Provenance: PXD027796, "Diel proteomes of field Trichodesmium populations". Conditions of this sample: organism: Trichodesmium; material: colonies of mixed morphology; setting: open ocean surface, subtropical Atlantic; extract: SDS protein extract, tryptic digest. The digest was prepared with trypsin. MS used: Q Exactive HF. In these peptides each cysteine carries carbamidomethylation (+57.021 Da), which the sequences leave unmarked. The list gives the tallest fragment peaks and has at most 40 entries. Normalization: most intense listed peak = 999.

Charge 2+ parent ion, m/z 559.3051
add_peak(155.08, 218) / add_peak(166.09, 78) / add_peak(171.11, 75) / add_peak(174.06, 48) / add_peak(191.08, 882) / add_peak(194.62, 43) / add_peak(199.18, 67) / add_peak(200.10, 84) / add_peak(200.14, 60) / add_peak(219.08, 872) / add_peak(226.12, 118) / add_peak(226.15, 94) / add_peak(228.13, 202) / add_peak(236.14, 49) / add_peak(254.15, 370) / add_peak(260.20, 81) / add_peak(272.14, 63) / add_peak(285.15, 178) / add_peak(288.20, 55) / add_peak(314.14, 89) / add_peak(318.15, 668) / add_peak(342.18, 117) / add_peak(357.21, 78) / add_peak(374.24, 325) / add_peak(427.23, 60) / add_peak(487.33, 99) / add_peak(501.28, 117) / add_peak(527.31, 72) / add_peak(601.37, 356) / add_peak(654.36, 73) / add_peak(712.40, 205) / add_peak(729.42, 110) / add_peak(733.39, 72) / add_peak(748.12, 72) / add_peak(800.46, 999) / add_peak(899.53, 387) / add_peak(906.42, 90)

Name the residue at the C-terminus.
Lysine (K)

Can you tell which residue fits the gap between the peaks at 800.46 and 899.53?
Here the gap is 99.07, a match for valine (V) with its residue mass of 99.07.

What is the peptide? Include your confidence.
M(ox)AVAQNLNIK (99%)

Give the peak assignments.
y7 (800.46); a2 (191.08); b2 (219.08); b3 (318.15); y8 (899.53); b3-CH4SO (254.15); y5 (601.37); y3 (374.24); b2-CH4SO (155.08); y6-NH3 (712.40); internal NL (228.13); internal NLN (342.18); y6 (729.42); y4 (487.33); internal AQN (314.14); internal AQ (200.10); y2 (260.20); y3-NH3 (357.21); internal AV (171.11); prec-CH4SO++ (527.31); internal AQNL (427.23); internal NL-CO (200.14)

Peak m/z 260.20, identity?
m/z 260.20, ion y2, the last 2 residues (IK), charge 1+.